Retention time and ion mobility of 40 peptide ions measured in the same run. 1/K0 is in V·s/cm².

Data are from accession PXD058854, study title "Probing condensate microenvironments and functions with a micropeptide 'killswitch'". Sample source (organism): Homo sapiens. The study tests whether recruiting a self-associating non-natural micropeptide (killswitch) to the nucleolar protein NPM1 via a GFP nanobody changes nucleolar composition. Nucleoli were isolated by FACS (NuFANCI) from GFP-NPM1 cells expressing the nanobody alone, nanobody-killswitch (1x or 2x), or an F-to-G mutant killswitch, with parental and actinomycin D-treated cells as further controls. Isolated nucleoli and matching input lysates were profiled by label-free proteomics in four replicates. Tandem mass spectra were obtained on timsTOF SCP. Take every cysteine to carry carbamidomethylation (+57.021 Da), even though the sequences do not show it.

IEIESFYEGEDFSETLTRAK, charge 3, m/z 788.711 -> 1/K0 1.026, RT 45.8 min
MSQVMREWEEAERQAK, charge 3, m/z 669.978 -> 1/K0 0.903, RT 30.6 min
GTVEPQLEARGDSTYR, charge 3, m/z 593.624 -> 1/K0 0.833, RT 20.6 min
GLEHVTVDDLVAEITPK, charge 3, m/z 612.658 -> 1/K0 0.887, RT 50.2 min
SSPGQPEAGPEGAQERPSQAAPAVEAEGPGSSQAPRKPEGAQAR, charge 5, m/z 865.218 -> 1/K0 1.052, RT 19.9 min
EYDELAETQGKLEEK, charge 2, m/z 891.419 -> 1/K0 1.140, RT 25.8 min
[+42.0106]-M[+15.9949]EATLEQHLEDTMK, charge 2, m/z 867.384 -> 1/K0 1.125, RT 47.1 min
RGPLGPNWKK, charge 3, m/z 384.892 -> 1/K0 0.711, RT 15.2 min
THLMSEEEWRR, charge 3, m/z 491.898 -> 1/K0 0.781, RT 19.7 min
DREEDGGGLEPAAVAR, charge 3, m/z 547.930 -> 1/K0 0.865, RT 21.0 min
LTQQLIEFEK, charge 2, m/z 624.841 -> 1/K0 0.933, RT 35.5 min
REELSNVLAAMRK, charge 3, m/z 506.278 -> 1/K0 0.824, RT 32.8 min
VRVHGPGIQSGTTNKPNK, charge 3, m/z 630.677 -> 1/K0 0.866, RT 12.1 min
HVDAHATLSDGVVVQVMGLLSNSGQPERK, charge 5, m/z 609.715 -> 1/K0 0.893, RT 52.8 min
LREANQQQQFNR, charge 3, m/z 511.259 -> 1/K0 0.773, RT 12.5 min
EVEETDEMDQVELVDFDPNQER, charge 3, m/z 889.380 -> 1/K0 1.063, RT 44.4 min
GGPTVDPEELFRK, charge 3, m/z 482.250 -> 1/K0 0.738, RT 37.3 min
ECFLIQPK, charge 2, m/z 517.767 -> 1/K0 0.860, RT 31.4 min
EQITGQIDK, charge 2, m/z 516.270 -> 1/K0 0.837, RT 16.5 min
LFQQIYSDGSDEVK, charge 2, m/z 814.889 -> 1/K0 1.099, RT 33.2 min
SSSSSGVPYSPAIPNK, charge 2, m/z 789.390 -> 1/K0 1.034, RT 27.0 min
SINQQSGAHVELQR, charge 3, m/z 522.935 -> 1/K0 0.821, RT 17.0 min
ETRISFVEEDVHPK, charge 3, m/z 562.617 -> 1/K0 0.847, RT 26.5 min
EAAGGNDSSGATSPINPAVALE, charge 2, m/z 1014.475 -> 1/K0 1.165, RT 40.7 min
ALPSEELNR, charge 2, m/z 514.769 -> 1/K0 0.833, RT 20.4 min
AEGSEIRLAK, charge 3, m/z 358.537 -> 1/K0 0.690, RT 16.1 min
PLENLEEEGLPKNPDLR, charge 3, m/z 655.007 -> 1/K0 0.948, RT 34.4 min
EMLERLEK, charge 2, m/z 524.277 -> 1/K0 0.878, RT 19.8 min
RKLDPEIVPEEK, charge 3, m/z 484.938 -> 1/K0 0.794, RT 20.3 min
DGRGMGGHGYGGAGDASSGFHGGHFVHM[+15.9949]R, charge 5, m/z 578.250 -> 1/K0 0.886, RT 17.8 min
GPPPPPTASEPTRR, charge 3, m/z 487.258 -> 1/K0 0.803, RT 13.8 min
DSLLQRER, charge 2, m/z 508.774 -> 1/K0 0.849, RT 15.9 min
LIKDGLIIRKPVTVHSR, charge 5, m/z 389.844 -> 1/K0 0.731, RT 24.1 min
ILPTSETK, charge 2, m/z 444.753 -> 1/K0 0.800, RT 15.3 min
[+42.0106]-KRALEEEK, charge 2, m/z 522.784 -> 1/K0 0.876, RT 12.1 min
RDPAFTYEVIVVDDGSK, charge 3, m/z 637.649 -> 1/K0 0.894, RT 39.4 min
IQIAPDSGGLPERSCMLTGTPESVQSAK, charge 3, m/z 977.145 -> 1/K0 1.029, RT 37.1 min
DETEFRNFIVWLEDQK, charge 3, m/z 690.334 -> 1/K0 0.907, RT 60.4 min
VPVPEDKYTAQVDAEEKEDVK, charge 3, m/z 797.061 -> 1/K0 1.031, RT 25.8 min
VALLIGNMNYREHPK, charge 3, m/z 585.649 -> 1/K0 0.850, RT 31.5 min